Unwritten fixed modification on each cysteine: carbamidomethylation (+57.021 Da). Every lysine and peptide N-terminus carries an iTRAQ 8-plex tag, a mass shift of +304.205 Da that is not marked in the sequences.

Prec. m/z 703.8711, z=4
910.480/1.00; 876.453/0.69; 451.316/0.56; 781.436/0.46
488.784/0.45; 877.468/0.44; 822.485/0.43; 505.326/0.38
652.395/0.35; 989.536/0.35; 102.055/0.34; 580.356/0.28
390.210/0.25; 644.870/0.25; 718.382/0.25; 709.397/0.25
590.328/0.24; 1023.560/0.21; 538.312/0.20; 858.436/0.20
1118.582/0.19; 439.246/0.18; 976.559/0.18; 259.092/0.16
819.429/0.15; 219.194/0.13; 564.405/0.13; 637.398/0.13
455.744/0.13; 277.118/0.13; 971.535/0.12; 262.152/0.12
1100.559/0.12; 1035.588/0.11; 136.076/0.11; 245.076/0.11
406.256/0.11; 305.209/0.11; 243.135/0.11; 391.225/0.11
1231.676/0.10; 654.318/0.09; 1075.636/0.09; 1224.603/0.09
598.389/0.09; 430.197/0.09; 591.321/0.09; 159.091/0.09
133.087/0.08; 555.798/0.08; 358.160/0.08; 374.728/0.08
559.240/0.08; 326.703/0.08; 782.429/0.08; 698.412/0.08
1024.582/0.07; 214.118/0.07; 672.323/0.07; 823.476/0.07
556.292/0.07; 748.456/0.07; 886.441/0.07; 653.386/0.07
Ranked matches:
* TVFEEISGGLDELELGTQTVQSR	99%
PTMs: only the fixed ones; Formula: C114[13C]7H198N31[15N]O44; Mass error: +3.8 ppm; Bonds covered: 15 of 22; Measured neutral mass: 2811.455 Da
Fragment assignments: 102.055 is imm. E, 243.135 is EI internal, 245.076 is DE internal, 259.092 is EE internal, 262.152 is y(2), 277.118 is FE internal, 358.160 is LDE internal, 390.210 is y(3), 406.256 is b(1), 505.326 is b(2), 590.328 is y(5), 652.395 is b(3), 718.382 is y(6), 781.436 is b(4), 819.429 is y(7), 858.436 is y(8)-H2O, 876.453 is y(8), 886.441 is y(17)-H2O++, 910.480 is b(5), 971.535 is y(9)-H2O, 989.536 is y(9), 1023.560 is b(6), 1100.559 is y(10)-H2O, 1118.582 is y(10), 1231.676 is y(11)

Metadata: The biological source of the sample is Phaeodactylum tricornutum. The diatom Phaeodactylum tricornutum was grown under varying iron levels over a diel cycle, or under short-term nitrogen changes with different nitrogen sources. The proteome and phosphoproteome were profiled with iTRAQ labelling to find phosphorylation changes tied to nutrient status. Experimental condition: material: cells. Enzyme used for proteolysis: trypsin. Data acquired on LTQ Orbitrap Velos.